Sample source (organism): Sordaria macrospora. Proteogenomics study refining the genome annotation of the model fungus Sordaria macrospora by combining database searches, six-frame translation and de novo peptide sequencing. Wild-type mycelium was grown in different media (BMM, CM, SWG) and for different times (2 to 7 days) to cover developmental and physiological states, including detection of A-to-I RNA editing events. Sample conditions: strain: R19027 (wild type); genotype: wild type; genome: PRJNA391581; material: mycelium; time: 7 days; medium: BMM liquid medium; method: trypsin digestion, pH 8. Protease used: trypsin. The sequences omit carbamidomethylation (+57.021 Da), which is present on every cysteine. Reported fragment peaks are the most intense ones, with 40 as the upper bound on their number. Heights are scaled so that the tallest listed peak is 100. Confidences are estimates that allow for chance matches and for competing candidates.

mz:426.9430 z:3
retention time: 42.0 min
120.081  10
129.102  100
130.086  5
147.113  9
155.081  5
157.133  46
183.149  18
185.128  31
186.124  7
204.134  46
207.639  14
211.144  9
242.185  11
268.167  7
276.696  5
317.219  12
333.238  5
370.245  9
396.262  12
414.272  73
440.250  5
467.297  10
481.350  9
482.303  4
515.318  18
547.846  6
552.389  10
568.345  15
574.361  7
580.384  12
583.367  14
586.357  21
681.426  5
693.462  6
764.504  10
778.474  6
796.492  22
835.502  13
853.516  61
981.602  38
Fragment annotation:
- y1 +K, 147.113
- y2 +G, 204.134
- y3 +I, 317.219
- y4 +P, 414.272
- y4^2, 207.639
- y5 +T, 515.318
- y6 +A, 586.357
- y8 +PL, 796.492
- y9 +G, 853.516
- y10 +K, 981.602
- y11^2 +L, 547.846
- y12^2 +A, 583.367
- b2 +IA, 185.128
- b6, 580.384
- b7 +L, 693.462
- b8 +A, 764.504
- y1-H2O, 129.102
- y1-NH3, 130.086
- y2-H2O, 186.124
- y4-H2O, 396.262
- y6-H2O, 568.345
- y7-H2O, 681.426
- y8-H2O, 778.474
- y9-H2O, 835.502
- y10-H2O^2, 482.303
- y12-H2O^2, 574.361
- a2, 157.133
- a6, 552.389
- internal GP, 155.081
- internal PL-CO, 183.149
- internal PL, 211.144
- internal LK, 242.185
- internal GPL, 268.167
- internal ALKG, 370.245
Hits:
1. IALKGPLATPIGK (high)
Chemical formula: C60H107N15O15; Backbone bonds with an ion: 12 of 12; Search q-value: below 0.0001; From protein: Isocitrate dehydrogenase [NAD] subunit 2, mitochondrial (SMACR_00855, A0A8S9A8N9); Residues: 109-121; Protein's organism: Sordaria macrospora